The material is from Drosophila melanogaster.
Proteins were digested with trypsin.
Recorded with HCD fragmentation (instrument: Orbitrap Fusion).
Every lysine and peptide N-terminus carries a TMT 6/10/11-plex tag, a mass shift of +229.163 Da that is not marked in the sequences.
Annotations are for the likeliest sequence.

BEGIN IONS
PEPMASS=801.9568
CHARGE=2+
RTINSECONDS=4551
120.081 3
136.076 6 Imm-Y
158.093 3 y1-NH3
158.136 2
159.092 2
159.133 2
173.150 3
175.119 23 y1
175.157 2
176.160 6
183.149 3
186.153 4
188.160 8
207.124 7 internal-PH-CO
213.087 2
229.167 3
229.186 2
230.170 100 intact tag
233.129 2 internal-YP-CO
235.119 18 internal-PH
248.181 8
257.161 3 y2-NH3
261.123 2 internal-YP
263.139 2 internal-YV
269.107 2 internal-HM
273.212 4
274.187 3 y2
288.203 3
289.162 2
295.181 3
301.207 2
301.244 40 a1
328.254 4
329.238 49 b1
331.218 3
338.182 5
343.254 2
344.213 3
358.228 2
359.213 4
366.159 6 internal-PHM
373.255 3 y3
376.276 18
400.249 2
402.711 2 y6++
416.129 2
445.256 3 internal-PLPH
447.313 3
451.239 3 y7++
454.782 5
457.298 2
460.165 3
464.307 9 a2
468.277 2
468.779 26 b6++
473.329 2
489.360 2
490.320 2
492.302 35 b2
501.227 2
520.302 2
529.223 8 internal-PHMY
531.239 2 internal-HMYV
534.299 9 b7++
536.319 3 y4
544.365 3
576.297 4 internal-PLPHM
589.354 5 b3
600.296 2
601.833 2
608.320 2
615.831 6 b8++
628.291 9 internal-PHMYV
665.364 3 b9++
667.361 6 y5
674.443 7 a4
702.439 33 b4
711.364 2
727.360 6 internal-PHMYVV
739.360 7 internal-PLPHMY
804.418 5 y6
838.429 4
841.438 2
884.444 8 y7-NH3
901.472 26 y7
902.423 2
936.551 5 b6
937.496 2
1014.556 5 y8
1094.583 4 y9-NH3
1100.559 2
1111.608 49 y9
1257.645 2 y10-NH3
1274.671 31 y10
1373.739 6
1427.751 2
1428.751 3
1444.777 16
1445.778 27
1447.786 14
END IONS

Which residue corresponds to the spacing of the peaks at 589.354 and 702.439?
The distance between the peaks is 113.085, which fits the residue mass of leucine or isoleucine (L/I), 113.084.

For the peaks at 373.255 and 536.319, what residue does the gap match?
The step is 163.064; tyrosine (Y) has residue mass 163.063 and matches it.

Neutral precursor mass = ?
Evaluating 2 × (m/z − 1.00728) gives 1601.899 Da.

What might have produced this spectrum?
VYPLPHMYVVR (prob. 99%)

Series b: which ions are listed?
b1, b2, b3, b4, b6, b7, b8 and b9.

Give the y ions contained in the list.
y1, y2, y3, y4, y5, y6, y7, y8, y9 and y10.

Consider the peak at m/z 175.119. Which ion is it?
Ion y1 is the peak at m/z 175.119: the last residue (R), charge 1+.

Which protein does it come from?
Succinate dehydrogenase [ubiquinone] iron-sulfur subunit, mitochondrial (SdhB, P21914), residues 134 to 144.